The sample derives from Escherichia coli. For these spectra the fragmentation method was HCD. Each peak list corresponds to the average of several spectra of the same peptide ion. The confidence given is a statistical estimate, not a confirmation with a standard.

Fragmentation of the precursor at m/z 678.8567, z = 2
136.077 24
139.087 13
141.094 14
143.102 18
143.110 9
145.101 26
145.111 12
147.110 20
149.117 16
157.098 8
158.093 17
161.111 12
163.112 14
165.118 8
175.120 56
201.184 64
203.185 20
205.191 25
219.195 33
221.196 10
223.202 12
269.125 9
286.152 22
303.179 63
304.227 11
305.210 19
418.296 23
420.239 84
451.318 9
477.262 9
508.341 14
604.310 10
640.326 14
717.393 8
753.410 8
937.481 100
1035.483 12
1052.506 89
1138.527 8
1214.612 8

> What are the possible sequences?
[iTRAQ8plex]-N[Deamidated]GYLTAEQR [near certain]

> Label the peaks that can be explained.
y1 at 175.120, y2 at 303.179, y5 at 604.310, y6 at 717.393, y8 at 937.481, b1 at 420.239, b2 at 477.262, b3 at 640.326, b4 at 753.410, y1-NH3 at 158.093, y2-NH3 at 286.152, immonium Y at 136.077, intact tag at 305.210

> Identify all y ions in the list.
y1, y2, y5, y6 and y8.

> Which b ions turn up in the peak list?
b1, b2, b3 and b4.

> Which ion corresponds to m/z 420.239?
At m/z 420.239: b1, corresponding to the first residue (N), charge 1+.